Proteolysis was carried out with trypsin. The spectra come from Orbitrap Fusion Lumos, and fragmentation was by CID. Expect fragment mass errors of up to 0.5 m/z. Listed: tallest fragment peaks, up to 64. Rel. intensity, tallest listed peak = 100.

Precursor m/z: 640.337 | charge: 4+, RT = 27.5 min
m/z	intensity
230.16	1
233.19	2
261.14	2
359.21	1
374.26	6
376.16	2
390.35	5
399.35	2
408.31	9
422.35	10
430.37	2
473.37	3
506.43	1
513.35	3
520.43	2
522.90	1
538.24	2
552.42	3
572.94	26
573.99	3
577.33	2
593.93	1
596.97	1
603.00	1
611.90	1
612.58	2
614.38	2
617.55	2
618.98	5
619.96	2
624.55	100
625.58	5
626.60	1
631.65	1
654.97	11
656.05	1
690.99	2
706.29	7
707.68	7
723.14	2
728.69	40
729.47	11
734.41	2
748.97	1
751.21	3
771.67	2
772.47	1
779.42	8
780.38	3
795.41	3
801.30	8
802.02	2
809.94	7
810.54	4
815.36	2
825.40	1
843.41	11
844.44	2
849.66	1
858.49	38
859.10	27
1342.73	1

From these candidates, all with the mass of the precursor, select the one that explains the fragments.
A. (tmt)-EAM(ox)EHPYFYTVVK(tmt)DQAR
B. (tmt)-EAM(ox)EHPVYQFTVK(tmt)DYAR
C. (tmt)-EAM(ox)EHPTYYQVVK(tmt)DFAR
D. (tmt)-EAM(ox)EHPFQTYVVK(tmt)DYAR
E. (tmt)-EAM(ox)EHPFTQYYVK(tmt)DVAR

Option A, (tmt)-EAM(ox)EHPYFYTVVK(tmt)DQAR.

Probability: 99%
Assignments:
y10 2+: 728.69
y12 2+: 858.49
y12 3+: 572.94
y9 2+: 654.97
b5: 843.41
b5 2+: 422.35
y11-H2O 2+ or y11-NH3 2+: 801.30
y11 2+: 809.94
b4: 706.29
b9 2+: 707.68
y3: 374.26
b7 2+: 552.42
y6 2+: 473.37
b5 isotope: 844.44